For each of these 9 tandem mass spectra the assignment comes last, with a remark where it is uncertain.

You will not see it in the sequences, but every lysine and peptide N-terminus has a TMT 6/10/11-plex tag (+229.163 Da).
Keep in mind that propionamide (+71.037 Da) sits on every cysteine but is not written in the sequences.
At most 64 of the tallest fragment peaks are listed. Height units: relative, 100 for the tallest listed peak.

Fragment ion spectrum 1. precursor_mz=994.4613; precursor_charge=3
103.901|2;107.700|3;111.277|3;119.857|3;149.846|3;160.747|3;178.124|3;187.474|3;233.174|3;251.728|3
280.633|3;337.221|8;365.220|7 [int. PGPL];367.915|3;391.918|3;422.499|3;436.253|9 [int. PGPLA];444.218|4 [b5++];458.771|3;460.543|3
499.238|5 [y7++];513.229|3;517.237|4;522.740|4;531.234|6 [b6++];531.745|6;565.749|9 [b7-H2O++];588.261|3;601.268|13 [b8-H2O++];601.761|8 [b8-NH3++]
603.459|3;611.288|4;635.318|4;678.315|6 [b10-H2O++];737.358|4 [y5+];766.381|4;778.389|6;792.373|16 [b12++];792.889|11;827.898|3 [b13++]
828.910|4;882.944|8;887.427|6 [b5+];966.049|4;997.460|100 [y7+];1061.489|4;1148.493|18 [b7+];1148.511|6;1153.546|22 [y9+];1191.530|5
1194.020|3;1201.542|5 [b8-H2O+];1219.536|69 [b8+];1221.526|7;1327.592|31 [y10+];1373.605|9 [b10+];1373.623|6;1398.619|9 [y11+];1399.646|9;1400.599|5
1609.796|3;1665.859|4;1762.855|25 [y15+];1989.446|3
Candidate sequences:
* NQYHDCSAPGPLACGVPYTCCIR (prob. 90%)

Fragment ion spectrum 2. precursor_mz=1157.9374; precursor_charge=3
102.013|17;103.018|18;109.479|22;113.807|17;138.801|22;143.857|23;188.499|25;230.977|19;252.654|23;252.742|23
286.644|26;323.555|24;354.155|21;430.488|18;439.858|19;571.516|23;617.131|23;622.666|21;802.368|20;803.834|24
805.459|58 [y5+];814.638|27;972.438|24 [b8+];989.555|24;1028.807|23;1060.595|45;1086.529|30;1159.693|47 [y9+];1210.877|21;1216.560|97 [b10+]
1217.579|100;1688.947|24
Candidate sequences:
* SYSSSSGSLMPSLENLDLSQVAAISNDLK (prob. 60%)

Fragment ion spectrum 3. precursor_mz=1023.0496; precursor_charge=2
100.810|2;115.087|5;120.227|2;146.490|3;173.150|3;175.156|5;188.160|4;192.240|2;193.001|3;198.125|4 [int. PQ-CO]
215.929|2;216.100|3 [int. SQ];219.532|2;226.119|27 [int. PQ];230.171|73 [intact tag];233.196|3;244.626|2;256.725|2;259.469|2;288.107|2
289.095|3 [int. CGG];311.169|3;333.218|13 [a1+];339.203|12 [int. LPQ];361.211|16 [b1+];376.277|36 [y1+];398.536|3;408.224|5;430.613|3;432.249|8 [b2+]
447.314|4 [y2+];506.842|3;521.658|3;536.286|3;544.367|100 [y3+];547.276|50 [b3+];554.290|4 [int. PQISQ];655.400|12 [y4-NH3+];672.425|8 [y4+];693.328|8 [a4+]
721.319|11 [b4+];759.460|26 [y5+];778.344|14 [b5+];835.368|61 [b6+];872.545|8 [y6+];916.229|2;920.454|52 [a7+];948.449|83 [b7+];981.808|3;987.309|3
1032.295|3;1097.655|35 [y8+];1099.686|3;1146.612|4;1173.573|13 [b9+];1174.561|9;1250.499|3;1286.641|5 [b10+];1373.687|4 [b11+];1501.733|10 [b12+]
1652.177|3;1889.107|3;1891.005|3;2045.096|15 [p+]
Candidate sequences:
* MADCGGLPQISQPAK (prob. 99%)

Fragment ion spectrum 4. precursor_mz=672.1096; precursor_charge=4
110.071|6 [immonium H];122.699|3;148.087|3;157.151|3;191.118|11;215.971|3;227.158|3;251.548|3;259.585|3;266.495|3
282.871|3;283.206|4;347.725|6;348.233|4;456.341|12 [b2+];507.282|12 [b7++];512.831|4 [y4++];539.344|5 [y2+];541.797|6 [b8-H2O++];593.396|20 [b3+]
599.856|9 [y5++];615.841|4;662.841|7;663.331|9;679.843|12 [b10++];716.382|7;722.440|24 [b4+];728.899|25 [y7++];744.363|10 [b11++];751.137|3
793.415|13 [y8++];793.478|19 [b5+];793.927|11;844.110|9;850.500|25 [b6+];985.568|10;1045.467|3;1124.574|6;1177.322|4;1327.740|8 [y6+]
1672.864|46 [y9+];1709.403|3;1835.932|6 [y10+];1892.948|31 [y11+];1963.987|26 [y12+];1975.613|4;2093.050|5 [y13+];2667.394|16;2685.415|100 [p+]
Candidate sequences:
* IIHEAGYSEEECKQYK (prob. 99%)

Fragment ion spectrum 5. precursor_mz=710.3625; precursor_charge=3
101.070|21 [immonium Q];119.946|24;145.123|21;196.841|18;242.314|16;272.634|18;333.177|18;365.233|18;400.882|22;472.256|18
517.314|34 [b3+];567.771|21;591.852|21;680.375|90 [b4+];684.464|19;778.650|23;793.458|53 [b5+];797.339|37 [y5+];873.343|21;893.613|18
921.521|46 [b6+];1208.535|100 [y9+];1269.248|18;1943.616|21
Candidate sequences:
* SISYIQPNTVCFWDR (prob. 90%)

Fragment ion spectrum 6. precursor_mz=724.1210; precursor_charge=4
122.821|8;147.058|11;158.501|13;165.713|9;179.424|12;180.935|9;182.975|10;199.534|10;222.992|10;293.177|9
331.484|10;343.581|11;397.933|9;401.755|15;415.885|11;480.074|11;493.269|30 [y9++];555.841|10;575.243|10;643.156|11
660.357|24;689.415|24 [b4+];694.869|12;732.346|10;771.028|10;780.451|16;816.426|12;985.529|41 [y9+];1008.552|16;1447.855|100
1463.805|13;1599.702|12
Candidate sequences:
* QLFALSCAAEEQGM(+15.99)LPEDLSGVIR (prob. 60%)

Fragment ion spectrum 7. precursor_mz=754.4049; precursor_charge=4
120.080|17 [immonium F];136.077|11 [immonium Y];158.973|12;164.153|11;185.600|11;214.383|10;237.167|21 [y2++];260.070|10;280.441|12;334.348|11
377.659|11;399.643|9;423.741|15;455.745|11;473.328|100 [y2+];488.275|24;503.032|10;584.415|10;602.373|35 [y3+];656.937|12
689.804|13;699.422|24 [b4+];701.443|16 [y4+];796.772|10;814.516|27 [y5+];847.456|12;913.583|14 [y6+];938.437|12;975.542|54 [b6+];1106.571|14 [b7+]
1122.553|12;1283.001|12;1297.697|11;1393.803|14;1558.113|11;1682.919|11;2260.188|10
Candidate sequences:
* LDQLFEMADQYQYQVVLVEPK (prob. 90%)

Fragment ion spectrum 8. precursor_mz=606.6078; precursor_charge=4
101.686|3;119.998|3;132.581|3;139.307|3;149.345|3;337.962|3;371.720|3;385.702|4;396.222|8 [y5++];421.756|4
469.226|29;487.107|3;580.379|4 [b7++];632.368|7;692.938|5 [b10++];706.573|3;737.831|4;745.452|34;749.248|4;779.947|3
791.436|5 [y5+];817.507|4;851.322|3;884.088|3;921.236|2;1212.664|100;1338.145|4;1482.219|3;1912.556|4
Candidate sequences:
* KGVLFGVPGAFTPGCSK (prob. 60%)

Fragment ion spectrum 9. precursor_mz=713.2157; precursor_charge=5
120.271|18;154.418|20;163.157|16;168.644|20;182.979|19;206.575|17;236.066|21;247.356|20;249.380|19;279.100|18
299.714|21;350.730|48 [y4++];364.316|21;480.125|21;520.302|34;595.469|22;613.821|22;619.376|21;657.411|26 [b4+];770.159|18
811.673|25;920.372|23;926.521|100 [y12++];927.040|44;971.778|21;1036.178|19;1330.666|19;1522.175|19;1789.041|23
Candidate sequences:
* NLISPDLGVVFLNVPENLKDPEPNIK (prob. 60%)

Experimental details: Sample: Mus musculus. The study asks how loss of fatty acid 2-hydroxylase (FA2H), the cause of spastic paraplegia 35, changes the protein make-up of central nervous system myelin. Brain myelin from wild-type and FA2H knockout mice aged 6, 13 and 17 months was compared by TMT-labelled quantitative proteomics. The proteins underwent trypsin digestion. Analysis was carried out on LTQ Orbitrap Velos. Charge deconvolution was applied to those fragments whose charge was readable.